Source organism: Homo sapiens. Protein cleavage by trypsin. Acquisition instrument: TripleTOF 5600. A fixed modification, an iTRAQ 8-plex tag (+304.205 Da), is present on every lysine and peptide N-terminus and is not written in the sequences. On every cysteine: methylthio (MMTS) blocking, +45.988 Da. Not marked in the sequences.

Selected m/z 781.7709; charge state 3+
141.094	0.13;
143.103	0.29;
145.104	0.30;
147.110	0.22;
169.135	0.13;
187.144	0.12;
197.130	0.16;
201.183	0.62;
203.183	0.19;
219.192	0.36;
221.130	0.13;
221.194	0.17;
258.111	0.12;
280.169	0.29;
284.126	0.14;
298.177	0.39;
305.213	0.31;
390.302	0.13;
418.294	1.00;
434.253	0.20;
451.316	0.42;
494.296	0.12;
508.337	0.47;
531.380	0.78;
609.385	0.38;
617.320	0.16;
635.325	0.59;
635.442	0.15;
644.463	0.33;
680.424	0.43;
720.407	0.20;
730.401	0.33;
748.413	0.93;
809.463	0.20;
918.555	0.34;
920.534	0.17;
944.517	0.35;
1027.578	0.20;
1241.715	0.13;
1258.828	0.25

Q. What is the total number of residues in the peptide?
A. The peptide is 17 residues long.

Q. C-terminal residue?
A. K = lysine.

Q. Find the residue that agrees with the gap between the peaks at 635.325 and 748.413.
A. The gap comes to 113.088. The residue that fits is leucine or isoleucine (L/I), residue mass 113.084.

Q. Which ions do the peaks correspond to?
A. y1 +K 451.316, y2 +G 508.337, y3 +T 609.385, y4 +A 680.424, y5 +E 809.463, b1 +E 434.253, b4 +GGS 635.325, b5 +I 748.413, b4-H2O 617.320, b5-H2O 730.401, b8-H2O 1027.578, int(SIP) 298.177, tag ion 305.213

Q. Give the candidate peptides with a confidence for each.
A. EGGSIPVTLTFQEATGK - 0.99

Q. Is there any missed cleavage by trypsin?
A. Zero.

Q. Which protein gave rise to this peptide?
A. Cytosolic non-specific dipeptidase (CNDP2, Q96KP4), residues 414 to 430.